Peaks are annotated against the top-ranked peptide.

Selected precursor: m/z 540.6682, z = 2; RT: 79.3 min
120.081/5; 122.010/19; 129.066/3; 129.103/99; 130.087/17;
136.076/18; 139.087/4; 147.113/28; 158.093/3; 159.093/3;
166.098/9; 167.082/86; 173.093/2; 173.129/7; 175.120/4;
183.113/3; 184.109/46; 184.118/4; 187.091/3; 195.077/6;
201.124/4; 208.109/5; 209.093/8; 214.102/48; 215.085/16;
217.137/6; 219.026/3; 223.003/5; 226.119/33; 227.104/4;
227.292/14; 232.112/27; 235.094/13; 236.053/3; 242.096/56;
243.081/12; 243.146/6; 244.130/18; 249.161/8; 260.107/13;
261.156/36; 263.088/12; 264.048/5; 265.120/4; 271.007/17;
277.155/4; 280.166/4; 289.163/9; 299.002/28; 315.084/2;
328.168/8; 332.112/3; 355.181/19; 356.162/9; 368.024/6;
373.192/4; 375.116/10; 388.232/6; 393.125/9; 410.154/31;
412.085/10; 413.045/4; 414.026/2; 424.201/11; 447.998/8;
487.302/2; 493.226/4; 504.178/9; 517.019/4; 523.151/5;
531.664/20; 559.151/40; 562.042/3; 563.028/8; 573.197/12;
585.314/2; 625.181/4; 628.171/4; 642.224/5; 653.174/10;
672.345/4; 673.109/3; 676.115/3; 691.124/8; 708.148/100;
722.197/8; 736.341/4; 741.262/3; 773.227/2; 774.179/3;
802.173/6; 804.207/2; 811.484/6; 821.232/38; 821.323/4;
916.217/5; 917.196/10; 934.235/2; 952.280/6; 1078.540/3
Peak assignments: 147.113 is y(1), 261.156 is y(2), 410.154 is y(3), 559.151 is y(4), 708.148 is y(5), 821.232 is y(6), 952.280 is y(7), 260.107 is b(2), 373.192 is b(3), 934.235 is b(7), 129.103 is y(1)-H2O, 130.087 is y(1)-NH3, 243.146 is y(2)-H2O, 244.130 is y(2)-NH3, 393.125 is y(3)-NH3, 691.124 is y(5)-NH3, 804.207 is y(6)-NH3, 242.096 is b(2)-H2O, 243.081 is b(2)-NH3, 355.181 is b(3)-H2O, 356.162 is b(3)-NH3, 504.178 is b(4)-H2O, 653.174 is b(5)-H2O, 802.173 is b(6)-H2O, 916.217 is b(7)-H2O, 917.196 is b(7)-NH3, 232.112 is a(2), 531.664 is prec-H2O^2+, 235.094 is int(IC(+45.99)-CO), 236.053 is int(C(+45.99)N-CO), 263.088 is int(IC(+45.99)), 264.048 is int(C(+45.99)N), 271.007 is int(C(+45.99)C(+45.99)-CO), 299.002 is int(C(+45.99)C(+45.99)), 412.085 is int(IC(+45.99)C(+45.99)), 413.045 is int(C(+45.99)C(+45.99)N), 447.998 is int(C(+45.99)C(+45.99)C(+45.99)), 562.042 is int(C(+45.99)C(+45.99)C(+45.99)N)
Suggested sequence: QMIC(+45.99)C(+45.99)C(+45.99)NK
Confidence in the match: 99%
Chemical formula: C38H69N11O11S7
Theoretical neutral mass: 1079.3223 Da
Precursor mass error: -0.4 ppm
Matched intensity: 58%
Neutral mass: 1079.322 Da
Residues whose order the peaks leave open: none

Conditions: The sample is from Arabidopsis thaliana. Conditions of this sample: strain: Col-0; material: seedlings, 7-day-old; extract: streptavidin pull-down of biotinylated proteins, on-bead trypsin digest. Cleavage enzyme: trypsin. MS/MS on Orbitrap Exploris 480, fragmentation by HCD.